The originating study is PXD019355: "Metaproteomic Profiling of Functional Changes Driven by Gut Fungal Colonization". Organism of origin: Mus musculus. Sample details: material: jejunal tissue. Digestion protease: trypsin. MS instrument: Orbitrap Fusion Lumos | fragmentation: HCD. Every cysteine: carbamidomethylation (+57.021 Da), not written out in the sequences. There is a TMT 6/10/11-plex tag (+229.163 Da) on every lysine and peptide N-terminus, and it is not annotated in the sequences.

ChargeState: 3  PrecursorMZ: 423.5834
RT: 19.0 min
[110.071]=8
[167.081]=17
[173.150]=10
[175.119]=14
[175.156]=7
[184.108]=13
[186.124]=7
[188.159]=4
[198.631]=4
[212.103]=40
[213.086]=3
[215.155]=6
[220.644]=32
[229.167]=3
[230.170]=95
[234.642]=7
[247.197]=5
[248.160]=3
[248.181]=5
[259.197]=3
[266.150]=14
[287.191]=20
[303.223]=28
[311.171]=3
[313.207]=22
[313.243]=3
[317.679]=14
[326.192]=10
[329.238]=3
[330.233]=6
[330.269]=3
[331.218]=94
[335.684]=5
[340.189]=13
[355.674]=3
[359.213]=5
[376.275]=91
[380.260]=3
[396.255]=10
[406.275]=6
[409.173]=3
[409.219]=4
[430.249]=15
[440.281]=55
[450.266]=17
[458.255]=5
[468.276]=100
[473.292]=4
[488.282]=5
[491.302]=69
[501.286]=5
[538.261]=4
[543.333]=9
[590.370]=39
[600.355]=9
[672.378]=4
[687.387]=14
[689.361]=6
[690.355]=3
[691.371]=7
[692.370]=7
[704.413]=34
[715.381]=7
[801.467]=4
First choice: THPNVDK, probability 99%
PTMs: only the fixed ones
Molecular formula: C50[13C]8H95N13[15N]2O16
From protein: Coatomer subunit delta (Arcn1, Q5XJY5)
Protein positions: 329-335
Measured neutral mass: 1267.728 Da
Assigned peaks: 376.275 = y1, 491.302 = y2, 590.370 = y3, 704.413 = y4, 801.467 = y5, 331.218 = b1, 468.276 = b2, 234.642 = b2++, 340.189 = b4++, 473.292 = y2-H2O, 687.387 = y4-NH3, 450.266 = b2-H2O, 303.223 = a1, 440.281 = a2, 184.108 = internal PN-CO, 212.103 = internal PN, 311.171 = internal PNV, 110.071 = H immonium, 230.170 = cleaved tag